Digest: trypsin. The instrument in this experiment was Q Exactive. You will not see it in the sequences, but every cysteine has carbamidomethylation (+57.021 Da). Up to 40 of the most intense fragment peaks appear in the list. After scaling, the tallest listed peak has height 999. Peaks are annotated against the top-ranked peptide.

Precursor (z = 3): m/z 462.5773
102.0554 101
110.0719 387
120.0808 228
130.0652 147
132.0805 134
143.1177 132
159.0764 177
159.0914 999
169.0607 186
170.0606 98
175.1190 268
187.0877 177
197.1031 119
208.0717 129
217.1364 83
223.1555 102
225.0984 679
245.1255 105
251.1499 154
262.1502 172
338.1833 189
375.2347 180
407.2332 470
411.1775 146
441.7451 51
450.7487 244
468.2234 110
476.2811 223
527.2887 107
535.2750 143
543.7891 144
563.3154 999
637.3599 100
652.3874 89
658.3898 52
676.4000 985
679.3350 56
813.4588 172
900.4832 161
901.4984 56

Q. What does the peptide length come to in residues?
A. Peptide length = 12 residues.

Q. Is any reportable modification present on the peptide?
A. No.

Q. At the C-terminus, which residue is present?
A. The residue is arginine (R).

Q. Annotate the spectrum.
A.
175.1190  y1+ +R
262.1502  y2+ +S
375.2347  y3+ +I
476.2811  y4+ +T
563.3154  y5+ +S
676.4000  y6+ +L
813.4588  y7+ +H
407.2332  y7++
900.4832  y8+ +S
450.7487  y8++
543.7891  y9++ +W
245.1255  y2-NH3+
658.3898  y6-H2O+
441.7451  y8-H2O++
535.2750  y9-NH3++
169.0607  b2-H2O+
468.2234  b4-H2O+
102.0554  a1+
159.0764  a2+
197.1031  int(SH-CO)
223.1555  int(HL-CO)
225.0984  int(SH)
251.1499  int(HL)
338.1833  int(SHL)
411.1775  int(WSH)
110.0719  immonium H
159.0914  immonium W

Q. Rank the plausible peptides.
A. EGLWSHLSTISR
Confidence: 99%

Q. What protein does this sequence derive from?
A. Agenet domain-containing protein (SHCRBa_102_M12_R_320, A0A059PZ54, Saccharum hybrid), residues 8 to 19.

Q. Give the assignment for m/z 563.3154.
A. That's y5+ at m/z 563.3154, in other words the last 5 residues (STISR), charge 1+.

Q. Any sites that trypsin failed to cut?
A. No, none.